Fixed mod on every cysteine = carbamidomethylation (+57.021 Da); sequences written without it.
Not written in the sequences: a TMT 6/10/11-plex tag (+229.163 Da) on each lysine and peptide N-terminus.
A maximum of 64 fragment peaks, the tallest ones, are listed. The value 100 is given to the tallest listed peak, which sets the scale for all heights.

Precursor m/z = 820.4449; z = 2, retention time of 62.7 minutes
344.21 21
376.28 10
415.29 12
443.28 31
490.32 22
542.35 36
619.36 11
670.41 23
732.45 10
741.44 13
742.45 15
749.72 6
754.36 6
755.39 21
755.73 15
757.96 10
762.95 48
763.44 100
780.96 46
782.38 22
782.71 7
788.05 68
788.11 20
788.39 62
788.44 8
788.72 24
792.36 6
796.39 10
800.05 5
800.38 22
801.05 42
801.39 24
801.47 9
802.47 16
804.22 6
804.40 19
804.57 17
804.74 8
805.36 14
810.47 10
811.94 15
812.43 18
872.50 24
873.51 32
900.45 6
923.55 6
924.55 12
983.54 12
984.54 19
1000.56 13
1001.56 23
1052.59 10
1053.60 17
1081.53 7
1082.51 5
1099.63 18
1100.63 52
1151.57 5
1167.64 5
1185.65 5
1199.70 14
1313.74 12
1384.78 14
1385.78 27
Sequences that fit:
- NVVQAS[Phospho]IENK 0.99
PTMs: phosphorylation on S6
Calculated monoisotopic mass: 1638.8748 Da
Intensity explained: 24%
Bonds covered: 9 of 9
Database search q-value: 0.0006
From protein: WD repeat-containing protein, putative (PF3D7_1228800, Q8I5D0)
Taxon: Plasmodium falciparum
Neutral mass: 1638.875 Da
Annotation: {"y1": 376.28, "y2": 490.32, "y3": 619.36, "y4": 732.45, "b1": 344.21, "b2": 443.28, "b3": 542.35, "b4": 670.41, "b5": 741.44, "y5-H3PO4": 801.47, "y6-H3PO4": 872.50, "y7-H3PO4": 1000.56, "y8-H3PO4": 1099.63, "b6-H3PO4": 810.47, "b7-H3PO4": 923.55, "b8-H3PO4": 1052.59, "a2": 415.29, "parent-NH3 2+": 811.94}

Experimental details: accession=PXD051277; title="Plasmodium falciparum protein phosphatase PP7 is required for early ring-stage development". Sample: Plasmodium falciparum 3D7. The sample: strain: 3D7 DiCre PP7-HA:loxP; material: schizonts (saponin-lysed parasite pellet); medium: RPMI 1640 with Albumax II in human erythrocytes; extract: SMOAC phosphopeptide enrichment, basic reversed-phase fractionation; tmt channels: vehicle (DMSO) vs rapamycin-induced PP7 disruption, 5 each; fraction: fraction 4. Proteolysis was carried out with trypsin. Which instrument and fragmentation? Orbitrap Eclipse and CID.